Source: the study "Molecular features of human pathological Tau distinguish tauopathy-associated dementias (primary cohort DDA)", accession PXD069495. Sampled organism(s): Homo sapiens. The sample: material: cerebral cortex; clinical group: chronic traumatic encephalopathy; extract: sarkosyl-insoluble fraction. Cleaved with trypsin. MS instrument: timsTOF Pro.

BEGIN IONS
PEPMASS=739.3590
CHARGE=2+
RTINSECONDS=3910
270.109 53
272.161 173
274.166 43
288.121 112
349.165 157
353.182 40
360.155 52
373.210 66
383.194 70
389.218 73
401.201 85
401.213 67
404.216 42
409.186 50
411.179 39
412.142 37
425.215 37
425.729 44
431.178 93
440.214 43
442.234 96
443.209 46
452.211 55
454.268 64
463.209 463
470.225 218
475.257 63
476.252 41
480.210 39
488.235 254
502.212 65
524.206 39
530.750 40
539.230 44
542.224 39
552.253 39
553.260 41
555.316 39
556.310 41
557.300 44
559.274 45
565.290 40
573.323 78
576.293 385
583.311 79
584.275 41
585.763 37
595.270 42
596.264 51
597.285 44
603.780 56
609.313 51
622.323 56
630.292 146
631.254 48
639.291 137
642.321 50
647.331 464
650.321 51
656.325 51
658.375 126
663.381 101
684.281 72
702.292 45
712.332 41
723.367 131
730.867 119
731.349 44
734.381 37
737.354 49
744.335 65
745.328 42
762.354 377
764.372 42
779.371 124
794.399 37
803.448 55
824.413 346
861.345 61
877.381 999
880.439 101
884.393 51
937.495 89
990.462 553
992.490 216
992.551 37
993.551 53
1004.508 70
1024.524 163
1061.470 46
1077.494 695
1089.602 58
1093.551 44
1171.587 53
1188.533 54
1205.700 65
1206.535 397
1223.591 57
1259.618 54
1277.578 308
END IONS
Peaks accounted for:
ion	m/z
y2	349.165
y3	463.209
y4	576.293
y5	647.331
y6	762.354
y7	877.381
y8	990.462
y9	1077.494
y10	1206.535
y10++	603.780
y11	1277.578
y11++	639.291
b3	272.161
b4	401.201
b5	488.235
y4-NH3	559.274
y5-NH3	630.292
y6-H2O	744.335
y6-NH3	745.328
y9-NH3++	530.750
y10-H2O	1188.533
y10-NH3++	595.270
b4-H2O	383.194
b5-H2O	470.225
b6-H2O	583.311
b9-H2O	884.393
a4	373.210
internal AES-H2O	270.109
internal AES	288.121
internal SIDD	431.178
Peptide: SLAESIDDALNC(pam)R, probability 0.99
Chemical formula: C59H100N18O24S
Monoisotopic mass: 1476.6879 Da
Precursor error: +10.5 ppm
Intensity explained: 60%
Bond coverage: 10 of 12
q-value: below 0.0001
Protein: IQ motif and SEC7 domain-containing protein 1 (IQSEC1, Q6DN90)
Location: 249-261
Species: Homo sapiens
Order taken from the database: S1-L2, C12-R13